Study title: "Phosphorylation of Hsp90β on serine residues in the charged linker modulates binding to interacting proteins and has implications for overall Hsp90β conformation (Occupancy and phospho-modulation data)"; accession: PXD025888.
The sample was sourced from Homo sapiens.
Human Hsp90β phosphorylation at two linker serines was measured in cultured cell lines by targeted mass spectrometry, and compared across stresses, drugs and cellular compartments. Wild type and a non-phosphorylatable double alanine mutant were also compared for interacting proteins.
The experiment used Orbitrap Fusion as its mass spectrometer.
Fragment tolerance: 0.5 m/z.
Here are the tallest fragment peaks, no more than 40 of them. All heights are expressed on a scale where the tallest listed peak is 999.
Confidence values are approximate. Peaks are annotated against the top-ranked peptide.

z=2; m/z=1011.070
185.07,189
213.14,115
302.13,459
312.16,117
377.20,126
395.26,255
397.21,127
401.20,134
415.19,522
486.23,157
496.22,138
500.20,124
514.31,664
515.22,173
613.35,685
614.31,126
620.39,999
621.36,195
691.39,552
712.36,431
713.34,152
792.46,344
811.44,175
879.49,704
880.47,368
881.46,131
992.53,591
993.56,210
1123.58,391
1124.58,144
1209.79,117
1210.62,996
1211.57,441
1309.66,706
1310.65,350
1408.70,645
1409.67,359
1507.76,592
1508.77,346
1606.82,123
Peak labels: y5 = 620.39, y11 = 1210.62, y12 = 1309.66, y8 = 879.49, b6 = 613.35, b5 = 514.31, y13 = 1408.70, y14 = 1507.76, y9 = 992.53, y6 = 691.39, b4 = 415.19, b3 = 302.13, y11 isotope = 1211.57, b7 = 712.36, y10 = 1123.58, y8 isotope = 880.47, y13 isotope = 1409.67, y12 isotope = 1310.65, y14 isotope = 1508.77, y7 = 792.46, y3 = 395.26, y9 isotope = 993.56, y5 isotope = 621.36, y1 or b2-H2O = 185.07, b8 = 811.44, b5 isotope = 515.22, a5 = 486.23, b7 isotope = 713.34, b5-H2O = 496.22, b4-H2O = 397.21, b6 isotope = 614.31, y3-H2O = 377.20, y15 = 1606.82
Candidate: SDVLVVVVSMLSTAPQPIR(+10) (0.99)
Mods: a heavy SILAC label on R19 | Formula: C83[13C]6H155N19[15N]4O27S | Calculated monoisotopic mass: 2020.1266 Da | Cleavages seen: 13 of 18 | From protein: ADP-ribosylation factor-binding protein GGA1 (GGA1, Q9UJY5) | Location: 538-556 | Observed mass: 2020.125 Da | Residues the ladder does not order: S1-V3, P15-Q16, P17-R19